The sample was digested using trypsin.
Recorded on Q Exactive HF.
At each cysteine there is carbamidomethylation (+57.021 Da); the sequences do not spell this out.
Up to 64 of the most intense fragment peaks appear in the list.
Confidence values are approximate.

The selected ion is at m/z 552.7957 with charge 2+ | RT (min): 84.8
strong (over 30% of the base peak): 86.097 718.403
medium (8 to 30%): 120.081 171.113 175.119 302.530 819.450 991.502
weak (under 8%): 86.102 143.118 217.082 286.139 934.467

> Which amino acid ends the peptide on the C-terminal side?
R (arginine).

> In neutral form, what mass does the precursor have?
A neutral mass of 1103.577 Da follows from (m/z − 1.00728) × 2.

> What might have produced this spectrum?
1) LGDTPWFLR (confidence 99%)

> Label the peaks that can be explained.
86.097 imm(L/I)
718.403 y5
120.081 imm(F)
819.450 y6
991.502 y8
171.113 b2
175.119 y1
286.139 b3
217.082 internal DT
143.118 a2

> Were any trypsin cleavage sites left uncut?
No missed sites.

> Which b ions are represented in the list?
b2 and b3.

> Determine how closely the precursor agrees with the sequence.
Theory gives m/z 552.7955; the error is then +0.4 ppm.